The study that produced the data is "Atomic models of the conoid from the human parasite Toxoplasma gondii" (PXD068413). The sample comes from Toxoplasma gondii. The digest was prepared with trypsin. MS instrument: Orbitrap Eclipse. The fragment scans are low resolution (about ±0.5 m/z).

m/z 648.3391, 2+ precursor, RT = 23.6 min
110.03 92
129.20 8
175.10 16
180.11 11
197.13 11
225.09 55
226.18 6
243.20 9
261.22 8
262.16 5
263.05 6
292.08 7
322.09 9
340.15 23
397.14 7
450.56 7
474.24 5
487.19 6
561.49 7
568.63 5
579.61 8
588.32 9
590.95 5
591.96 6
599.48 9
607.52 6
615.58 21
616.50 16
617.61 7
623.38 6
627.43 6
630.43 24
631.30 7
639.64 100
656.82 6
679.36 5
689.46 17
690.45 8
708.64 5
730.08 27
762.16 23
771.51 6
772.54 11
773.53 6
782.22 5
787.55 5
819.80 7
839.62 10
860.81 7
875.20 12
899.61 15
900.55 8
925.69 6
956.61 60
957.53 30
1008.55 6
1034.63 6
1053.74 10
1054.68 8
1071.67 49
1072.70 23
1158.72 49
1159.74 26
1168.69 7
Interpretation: HSN[Deamidated]GPLTTAQIR 99%
PTMs: deamidation on N3; Chemical formula: C54H90N18O19; Precursor mass error: +0.5 ppm; Bonds covered: 8 of 11; Protein match: Succinate dehydrogenase [ubiquinone] flavoprotein subunit, mitochondrial (TGME49_215590, A0A125YI83); Residues: 521-532; Species: Toxoplasma gondii
Marked peaks:
y1: 175.10
y5: 588.32
y6: 689.46
y8: 899.61
y8++: 450.56
y9: 956.61
y10: 1071.67
y11: 1158.72
b2: 225.09
b3: 340.15
b4: 397.14
b10: 1008.55
b3-H2O: 322.09
a2: 197.13
prec-H2O++: 639.64
y8 isotope: 900.55
y9 isotope: 957.53
y10 isotope: 1072.70
y11 isotope: 1159.74